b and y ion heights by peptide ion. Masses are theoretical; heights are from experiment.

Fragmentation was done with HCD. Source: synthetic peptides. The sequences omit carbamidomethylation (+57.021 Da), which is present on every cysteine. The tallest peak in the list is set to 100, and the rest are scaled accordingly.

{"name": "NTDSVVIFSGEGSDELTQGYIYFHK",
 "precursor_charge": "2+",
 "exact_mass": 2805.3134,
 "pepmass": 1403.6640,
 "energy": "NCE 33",
 "mass_to_charge": [147.113, 216.098, 284.172, 331.125, 418.157, 431.240, 517.225, 594.303, 616.294, 707.388, 927.472, 1156.579],
 "relInt": [43, 100, 40, 35, 64, 41, 74, 46, 79, 49, 39, 41],
 "label": ["y1", "b2", "y2", "b3", "b4", "y3", "b5", "y4", "b6", "y5", "y7", "y9"]}

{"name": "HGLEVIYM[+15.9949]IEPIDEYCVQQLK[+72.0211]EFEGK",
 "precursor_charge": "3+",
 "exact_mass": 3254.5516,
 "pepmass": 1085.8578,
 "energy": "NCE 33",
 "mass_to_charge": [147.113, 195.088, 204.134, 308.172, 325.187, 333.177, 406.719, 437.214, 480.236, 480.245, 536.283, 609.288, 649.367, 809.404, 812.430, 922.488, 959.466, 1050.547, 1072.550, 1178.605, 1201.592, 1277.674, 1411.729, 1555.230, 1655.799],
 "relInt": [27, 9, 52, 10, 14, 25, 18, 25, 52, 52, 57, 48, 82, 43, 64, 35, 47, 20, 43, 28, 100, 22, 11, 14, 11],
 "label": ["y1", "b2", "y2", "b3", "b6++", "y3", "b7++", "b4", "b8++", "y4", "b5", "y5", "b6", "y6", "b7", "y7", "b8", "y8", "b9", "y9", "b10", "y10", "b12", "b25++", "b14"]}

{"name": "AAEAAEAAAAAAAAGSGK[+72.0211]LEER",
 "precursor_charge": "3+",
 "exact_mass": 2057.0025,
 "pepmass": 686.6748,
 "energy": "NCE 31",
 "mass_to_charge": [143.081, 175.119, 304.162, 343.161, 402.217, 414.198, 433.204, 445.733, 509.762, 543.241, 546.288, 580.799, 614.278, 616.318, 685.315, 746.404, 756.352, 803.426, 813.410, 822.913, 827.389, 877.931, 890.458, 898.427, 947.479, 969.464, 1018.516, 1040.501, 1089.553, 1111.538, 1160.591, 1168.559, 1231.628, 1302.665, 1373.702],
 "relInt": [62, 54, 21, 33, 8, 31, 15, 2, 5, 9, 20, 1, 5, 6, 20, 10, 30, 38, 2, 1, 35, 1, 33, 9, 100, 7, 45, 1, 22, 23, 13, 6, 5, 4, 1],
 "label": ["b2", "y1", "y2", "b4", "y6++", "b5", "y3", "y7++", "y9++", "b6", "y4", "y11++", "b7", "y12++", "b8", "y5", "b9", "y6", "b19++", "y17++", "b10", "b20++", "y7", "b11", "y8", "b12", "y9", "b13", "y10", "b14", "y11", "b15", "y12", "y13", "y14"]}

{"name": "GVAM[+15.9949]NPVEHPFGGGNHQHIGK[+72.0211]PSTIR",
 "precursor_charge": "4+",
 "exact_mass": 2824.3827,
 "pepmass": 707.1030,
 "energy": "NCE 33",
 "mass_to_charge": [157.097, 175.119, 228.134, 389.251, 476.283, 540.812, 573.336, 604.841, 628.285, 671.345, 714.359, 773.452, 779.733, 815.924, 817.747, 830.473, 866.759, 884.431, 889.458, 890.438, 937.985, 943.557, 1006.514, 1071.035, 1080.616, 1120.570, 1169.096, 1208.675, 1309.599],
 "relInt": [69, 15, 66, 3, 2, 23, 49, 5, 4, 3, 4, 8, 17, 3, 12, 100, 2, 4, 5, 9, 36, 44, 5, 5, 52, 3, 5, 20, 3],
 "label": ["b2", "y1", "b3", "y3", "y4", "y9++", "y5", "y10++", "b18+++", "y18+++", "y19+++", "y6", "y21+++", "y15++", "y22+++", "y7", "y23+++", "b25+++", "y16++", "y24+++", "y17++", "y8", "y18++", "y19++", "y9", "y20++", "y21++", "y10", "b13"]}

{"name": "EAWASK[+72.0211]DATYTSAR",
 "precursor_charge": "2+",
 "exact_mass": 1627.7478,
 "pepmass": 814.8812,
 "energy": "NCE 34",
 "mass_to_charge": [175.119, 201.087, 246.156, 333.188, 387.166, 434.236, 458.203, 542.767, 545.235, 597.299, 698.347, 714.841, 745.352, 769.384, 884.411, 1084.527, 1171.559, 1242.596, 1428.675],
 "relInt": [13, 7, 4, 10, 18, 15, 9, 1, 1, 20, 22, 2, 1, 48, 70, 37, 100, 71, 7],
 "label": ["y1", "b2", "y2", "y3", "b3", "y4", "b4", "y9++", "b5", "y5", "y6", "y12++", "b6", "y7", "y8", "y9", "y10", "y11", "y12"]}

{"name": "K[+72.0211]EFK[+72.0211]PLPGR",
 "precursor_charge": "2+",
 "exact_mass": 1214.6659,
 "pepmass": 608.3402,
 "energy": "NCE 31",
 "mass_to_charge": [175.119, 232.140, 270.169, 329.193, 330.166, 370.227, 442.277, 443.761, 477.234, 508.282, 521.284, 539.330, 677.350, 739.446, 774.403, 886.515, 984.540, 1015.557],
 "relInt": [10, 2, 1, 36, 28, 3, 3, 2, 27, 1, 1, 100, 9, 14, 2, 41, 1, 12],
 "label": ["y1", "y2", "y5++", "y3", "b2", "y6++", "y4", "y7++", "b3", "y8++", "b8++", "y5", "b4", "y6", "b5", "y7", "b7", "y8"]}

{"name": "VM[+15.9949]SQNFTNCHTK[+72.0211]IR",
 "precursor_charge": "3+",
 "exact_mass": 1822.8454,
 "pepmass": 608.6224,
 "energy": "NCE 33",
 "mass_to_charge": [175.119, 247.111, 288.203, 334.143, 363.716, 462.202, 488.319, 500.753, 576.245, 589.367, 723.313, 726.426],
 "relInt": [50, 75, 26, 10, 13, 3, 41, 4, 2, 100, 2, 76],
 "label": ["y1", "b2", "y2", "b3", "y5++", "b4", "y3", "y7++", "b5", "y4", "b6", "y5"]}

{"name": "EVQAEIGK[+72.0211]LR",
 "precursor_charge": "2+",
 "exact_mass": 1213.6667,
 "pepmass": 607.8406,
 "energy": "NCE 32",
 "mass_to_charge": [175.119, 229.118, 288.203, 329.716, 357.177, 394.237, 428.214, 429.756, 464.243, 488.319, 493.785, 520.785, 543.319, 545.341, 557.257, 658.425, 670.341, 727.362, 787.467, 858.504, 986.563],
 "relInt": [32, 20, 22, 2, 16, 1, 6, 1, 1, 9, 3, 1, 5, 100, 4, 78, 1, 1, 59, 85, 37],
 "label": ["y1", "b2", "y2", "y5++", "b3", "y6++", "b4", "y7++", "b8++", "y3", "y8++", "b9++", "y9++", "y4", "b5", "y5", "b6", "b7", "y6", "y7", "y8"]}